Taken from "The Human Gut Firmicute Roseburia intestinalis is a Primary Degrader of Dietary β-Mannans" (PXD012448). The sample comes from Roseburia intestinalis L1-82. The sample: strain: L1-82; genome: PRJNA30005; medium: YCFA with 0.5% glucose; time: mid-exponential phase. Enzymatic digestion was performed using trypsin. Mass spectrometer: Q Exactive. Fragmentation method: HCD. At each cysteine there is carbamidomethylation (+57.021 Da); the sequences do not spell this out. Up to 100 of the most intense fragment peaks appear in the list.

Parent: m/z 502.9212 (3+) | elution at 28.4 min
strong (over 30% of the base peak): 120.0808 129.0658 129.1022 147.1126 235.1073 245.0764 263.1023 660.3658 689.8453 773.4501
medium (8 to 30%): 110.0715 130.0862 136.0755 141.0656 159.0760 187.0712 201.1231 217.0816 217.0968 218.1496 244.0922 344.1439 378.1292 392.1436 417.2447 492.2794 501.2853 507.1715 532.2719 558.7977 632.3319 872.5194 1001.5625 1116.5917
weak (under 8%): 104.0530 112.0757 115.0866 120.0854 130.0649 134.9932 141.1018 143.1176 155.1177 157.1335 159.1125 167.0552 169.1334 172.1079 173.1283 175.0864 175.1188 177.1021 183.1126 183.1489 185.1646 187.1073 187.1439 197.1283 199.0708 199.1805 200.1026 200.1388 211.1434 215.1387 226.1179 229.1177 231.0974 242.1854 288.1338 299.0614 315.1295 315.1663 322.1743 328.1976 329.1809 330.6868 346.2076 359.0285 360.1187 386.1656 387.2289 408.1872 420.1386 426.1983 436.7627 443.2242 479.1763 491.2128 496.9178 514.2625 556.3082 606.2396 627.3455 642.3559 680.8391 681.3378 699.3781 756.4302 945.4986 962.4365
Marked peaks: 120.0808: F immonium | 129.0658: b(2)+ | 129.1022: y(1)-H2O+ | 130.0862: y(1)-NH3+ | 147.1126: y(1)+ | 159.0760: internal-AD-CO | 172.1079: internal-AQ-CO | 187.0712: internal-AD | 200.1026: internal-AQ | 200.1388: y(2)-H2O+ | 201.1231: y(2)-NH3+ | 217.0816: internal-DE-CO | 218.1496: y(2)+ | 229.1177: internal-EV | 235.1073: internal-DF-CO | 242.1854: internal-LK | 244.0922: b(3)+ | 245.0764: internal-DE | 263.1023: internal-DF | 315.1295: internal-DAQ | 315.1663: internal-KDA | 322.1743: y(6)-NH3++ | 328.1976: y(3)-H2O+ | 329.1809: y(3)-NH3+ | 330.6868: y(6)++ | 344.1439: internal-DEV | 346.2076: y(3)+ | 378.1292: internal-DFD | 386.1656: internal-DAQA | 387.2289: y(7)++ | 392.1436: internal-FDE | 417.2447: y(4)+ | 436.7627: y(8)++ | 443.2242: internal-KDAQ | 491.2128: internal-FDEV | 492.2794: y(9)-H2O++ | 496.9178: precursor-H2O+++ | 501.2853: y(9)++ | 507.1715: internal-DFDE | 514.2625: y(5)-H2O+ | 532.2719: y(5)+ | 558.7977: y(10)++ | 632.3319: y(11)++ | 642.3559: y(6)-H2O+ | 660.3658: y(6)+ | 680.8391: y(12)-H2O++ | 681.3378: y(12)-NH3++ | 689.8453: y(12)++ | 756.4302: y(7)-NH3+ | 773.4501: y(7)+ | 872.5194: y(8)+ | 1001.5625: y(9)+ | 1116.5917: y(10)+
Candidate sequences:
1. GADFDEVLKDAQAK - 0.99
Modified residues: none
Molecular formula: C65H103N17O24
Mass error: +3.7 ppm
Protein: Homoserine dehydrogenase (hom, C7G593)
Organism: Roseburia intestinalis
Stretches of unproven order: G1-A2